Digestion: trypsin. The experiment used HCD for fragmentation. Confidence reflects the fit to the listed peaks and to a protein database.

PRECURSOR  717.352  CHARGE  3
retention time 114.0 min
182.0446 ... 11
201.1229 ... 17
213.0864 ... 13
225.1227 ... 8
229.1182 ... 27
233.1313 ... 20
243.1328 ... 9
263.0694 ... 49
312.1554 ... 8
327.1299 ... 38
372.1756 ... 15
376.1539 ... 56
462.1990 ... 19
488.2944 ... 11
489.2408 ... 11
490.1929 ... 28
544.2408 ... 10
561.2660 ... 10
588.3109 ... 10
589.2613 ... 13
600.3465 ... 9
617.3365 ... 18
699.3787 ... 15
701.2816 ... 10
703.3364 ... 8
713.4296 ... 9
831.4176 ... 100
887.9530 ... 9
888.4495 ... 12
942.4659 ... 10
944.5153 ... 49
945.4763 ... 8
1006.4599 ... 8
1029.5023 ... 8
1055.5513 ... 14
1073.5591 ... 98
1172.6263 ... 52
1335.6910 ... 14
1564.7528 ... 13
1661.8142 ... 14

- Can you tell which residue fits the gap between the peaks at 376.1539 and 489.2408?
  The spacing comes out at 113.0869. That corresponds to leucine or isoleucine (L/I), residue mass 113.0841.

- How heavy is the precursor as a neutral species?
  The value is 2149.034 Da, the product of (m/z − 1.00728) and 3.

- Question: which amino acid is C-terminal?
  Lysine, K.

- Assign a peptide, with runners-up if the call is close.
  IDM[Oxidation]IPDNYVELDVENARK
Confidence: firm, 99%

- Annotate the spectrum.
  488.2944 is y4 | 617.3365 is y5 | 944.5153 is y8 | 1073.5591 is y9 | 1172.6263 is y10 | 1335.6910 is y11 | 1564.7528 is y13 | 1661.8142 is y14 | 887.9530 is y15^2 | 229.1182 is b2 | 376.1539 is b3 | 489.2408 is b4 | 699.3787 is y6-NH3 | 1055.5513 is y9-H2O | 312.1554 is b3-CH4SO | 201.1229 is a2 | 213.0864 is internal PD | 225.1227 is internal EL-H2O | 243.1328 is internal EL | 263.0694 is internal DM[Oxidation] | 327.1299 is internal PDN | 490.1929 is internal PDNY | 589.2613 is internal PDNYV | 888.4495 is y15^2 iso1

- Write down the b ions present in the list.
  b2, b3 and b4.

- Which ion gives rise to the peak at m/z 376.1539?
  m/z 376.1539: b3, the first 3 residues (IDM), charge 1+.